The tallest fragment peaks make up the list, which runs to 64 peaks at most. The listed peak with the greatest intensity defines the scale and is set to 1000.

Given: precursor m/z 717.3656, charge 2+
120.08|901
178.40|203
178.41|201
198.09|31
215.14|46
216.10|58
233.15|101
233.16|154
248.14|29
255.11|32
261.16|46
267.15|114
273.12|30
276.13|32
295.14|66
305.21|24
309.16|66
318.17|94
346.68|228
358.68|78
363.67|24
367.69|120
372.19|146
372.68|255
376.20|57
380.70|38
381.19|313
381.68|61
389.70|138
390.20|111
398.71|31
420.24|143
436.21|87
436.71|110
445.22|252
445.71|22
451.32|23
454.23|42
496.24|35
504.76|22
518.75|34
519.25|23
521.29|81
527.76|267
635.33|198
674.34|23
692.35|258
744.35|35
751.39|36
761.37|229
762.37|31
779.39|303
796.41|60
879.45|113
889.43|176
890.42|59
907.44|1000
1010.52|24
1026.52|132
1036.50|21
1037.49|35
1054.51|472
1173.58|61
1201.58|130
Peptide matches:
#1 (+304.21)-DTNGSQFFIT [very strong, 99%]
Formula: C58[13C]7H97N13[15N]2O21 | Theoretical neutral mass: 1432.7159 Da | Mass error: +0.5 ppm | Share of listed intensity explained: 61% | Bond coverage: 8 of 9 | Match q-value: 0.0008
Annotated peaks:
120.08|901 "imm. F"
178.40|203 "?"
178.41|201 "?"
198.09|31 "int TN-H2O"
215.14|46 "y2-H2O+"
216.10|58 "int TN"
233.15|101 "y2+"
233.16|154 "int FI-CO"
248.14|29 "int QF-CO"
255.11|32 "int TNG-H2O"
261.16|46 "int FI"
267.15|114 "int FF-CO"
273.12|30 "int TNG"
276.13|32 "int QF"
295.14|66 "int FF"
305.21|24 "cleaved tag"
309.16|66 "?"
318.17|94 "?"
346.68|228 "?"
358.68|78 "?"
363.67|24 "?"
367.69|120 "?"
372.19|146 "?"
372.68|255 "?"
376.20|57 "?"
380.70|38 "?"
381.19|313 "?"
381.68|61 "?"
389.70|138 "?"
390.20|111 "?"
398.71|31 "?"
420.24|143 "b1+"
436.21|87 "?"
436.71|110 "?"
445.22|252 "?"
445.71|22 "?"
451.32|23 "?"
454.23|42 "?"
496.24|35 "?"
504.76|22 "?"
518.75|34 "?"
519.25|23 "?"
521.29|81 "b2+"
527.76|267 "?"
635.33|198 "b3+"
674.34|23 "b4-H2O+"
692.35|258 "b4+"
744.35|35 "?"
751.39|36 "a5+"
761.37|229 "b5-H2O+"
762.37|31 "?"
779.39|303 "b5+"
796.41|60 "?"
879.45|113 "a6+"
889.43|176 "b6-H2O+"
890.42|59 "b6-NH3+"
907.44|1000 "b6+"
1010.52|24 "?"
1026.52|132 "a7+"
1036.50|21 "b7-H2O+"
1037.49|35 "b7-NH3+"
1054.51|472 "b7+"
1173.58|61 "a8+"
1201.58|130 "b8+"

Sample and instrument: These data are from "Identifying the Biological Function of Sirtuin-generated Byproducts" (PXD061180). The sample was obtained from Homo sapiens. Sample details: strain: HCT116; material: cell lysate; extract: soluble fraction after 48-58 °C heat gradient; multiplexed treatments: water control, O-acetyl-ADP-ribose, ADP-ribose, nicotinamide, NAD, AMP (1 mM each). Cleaved with trypsin. MS/MS on Orbitrap Fusion Lumos, fragmentation by HCD.